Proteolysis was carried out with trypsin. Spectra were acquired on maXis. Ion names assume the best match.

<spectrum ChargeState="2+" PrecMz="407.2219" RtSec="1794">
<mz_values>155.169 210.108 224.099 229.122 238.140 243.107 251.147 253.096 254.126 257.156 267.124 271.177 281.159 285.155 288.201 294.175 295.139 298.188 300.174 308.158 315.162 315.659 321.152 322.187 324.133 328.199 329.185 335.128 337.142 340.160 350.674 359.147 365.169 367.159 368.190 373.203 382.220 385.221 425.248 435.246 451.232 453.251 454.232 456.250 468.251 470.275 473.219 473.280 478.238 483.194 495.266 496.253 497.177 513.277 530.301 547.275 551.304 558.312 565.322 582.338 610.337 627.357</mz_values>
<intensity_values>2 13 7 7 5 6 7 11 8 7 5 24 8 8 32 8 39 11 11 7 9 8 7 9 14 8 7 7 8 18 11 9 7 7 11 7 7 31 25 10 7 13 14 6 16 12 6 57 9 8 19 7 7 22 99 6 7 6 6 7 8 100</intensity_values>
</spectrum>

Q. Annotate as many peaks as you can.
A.
| m/z | ion |
|---|---|
| 243.107 | int GAN |
| 271.177 | y2-17 |
| 288.201 | y2 |
| 340.160 | int PGAN |
| 385.221 | y3-17 |
| 456.250 | y4-17 |
| 473.280 | y4 |
| 513.277 | y5-17 |
| 530.301 | y5 |
| 610.337 | y6-17 |
| 627.357 | y6 |

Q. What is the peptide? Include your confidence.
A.
  WPGANLR (probable)

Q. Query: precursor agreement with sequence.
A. Calc. m/z 407.2219, error -0.1 ppm.

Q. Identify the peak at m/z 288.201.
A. The signal at m/z 288.201 corresponds to y2, namely the last 2 residues (LR), charge 1+.